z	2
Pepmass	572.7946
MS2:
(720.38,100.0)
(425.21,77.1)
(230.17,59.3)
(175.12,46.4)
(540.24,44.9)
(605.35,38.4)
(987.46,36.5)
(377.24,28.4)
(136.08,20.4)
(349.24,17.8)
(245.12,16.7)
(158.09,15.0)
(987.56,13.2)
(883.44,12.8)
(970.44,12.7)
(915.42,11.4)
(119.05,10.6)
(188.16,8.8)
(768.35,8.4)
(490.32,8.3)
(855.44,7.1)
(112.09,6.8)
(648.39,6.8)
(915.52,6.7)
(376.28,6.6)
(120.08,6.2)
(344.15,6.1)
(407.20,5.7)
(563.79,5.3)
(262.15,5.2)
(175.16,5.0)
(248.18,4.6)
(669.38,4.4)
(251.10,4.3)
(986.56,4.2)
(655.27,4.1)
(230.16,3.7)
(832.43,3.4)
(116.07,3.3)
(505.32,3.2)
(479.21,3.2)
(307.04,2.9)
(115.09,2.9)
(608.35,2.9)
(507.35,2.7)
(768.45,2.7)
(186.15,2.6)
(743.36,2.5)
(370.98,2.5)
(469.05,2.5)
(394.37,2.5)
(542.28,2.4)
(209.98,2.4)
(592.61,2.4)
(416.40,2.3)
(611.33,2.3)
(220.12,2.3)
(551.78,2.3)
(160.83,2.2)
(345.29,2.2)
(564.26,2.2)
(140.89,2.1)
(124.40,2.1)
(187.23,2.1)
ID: [TMT6plex]-FLDDYSR
P(correct): 99%
Formula: C49[13C]4H78N11[15N]O16 | Theoretical neutral mass: 1143.5763 Da | Intensity explained: 73% | Observed mass: 1143.575 Da
Marked peaks: Imm-R-NH3 = 112.09 | Imm-F = 120.08 | Imm-Y = 136.08 | y1-NH3+ = 158.09 | y1+ = 175.12 | whole tag = 230.17 | y2-NH3+ = 245.12 | internal YS = 251.10 | y2+ = 262.15 | internal LDD = 344.15 | a1+ = 349.24 | b1+ = 377.24 | y3-H2O+ = 407.20 | y3+ = 425.21 | b2+ = 490.32 | y4+ = 540.24 | precursor-H2O++ = 563.79 | b3+ = 605.35 | y5+ = 655.27 | b4+ = 720.38 | y6+ = 768.35 | a5+ = 855.44 | b5+ = 883.44

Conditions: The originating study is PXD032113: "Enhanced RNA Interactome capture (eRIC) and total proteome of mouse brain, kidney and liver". The sample derives from Mus musculus. Sample details: strain: C57BL/6J; genotype: wild type. Protease used: trypsin. The data come from Orbitrap Fusion Lumos.